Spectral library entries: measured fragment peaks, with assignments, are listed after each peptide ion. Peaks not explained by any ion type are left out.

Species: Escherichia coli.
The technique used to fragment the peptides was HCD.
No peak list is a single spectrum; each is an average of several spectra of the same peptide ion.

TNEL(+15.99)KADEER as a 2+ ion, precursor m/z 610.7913
86.097	18	L/I immonium
102.055	14	E immonium
175.119	46	y1
199.071	12	b2-17
216.098	100	b2
244.093	10	internal-NE
304.161	35	y2
328.114	13	b3-17
345.140	67	b3
374.183	12	y6(2+)
433.203	20	y3
548.228	18	y4
601.784	42	prec-18(2+)
619.267	66	y5
747.362	35	y6
876.433	12	y7
917.427	8	b8
Estimated confidence: 99%

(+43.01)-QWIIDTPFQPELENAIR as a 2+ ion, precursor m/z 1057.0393
144.077	6	a1
159.092	5	W immonium
172.072	61	b1
175.119	9	y1
217.082	3	internal-DT
272.176	13	internal-WI-28
288.203	3	y2
300.171	10	internal-WI
330.159	5	a2
341.124	13	b2-17
358.151	100	b2
373.188	6	internal-PFQ
443.241	10	a3
454.207	6	b3-17
473.282	9	y4
528.281	6	internal-WIID
584.318	9	b4
602.325	4	y5
715.410	7	y6
800.393	4	b6
941.504	54	y8
1069.565	7	y9
1216.629	5	y10
1296.659	4	y11-17
1313.683	88	y11
1414.731	24	y12
1512.741	5	y13-17
1529.758	33	y13
1624.830	4	y14-18
1642.843	22	y14
1755.927	3	y15
Estimated confidence: 99%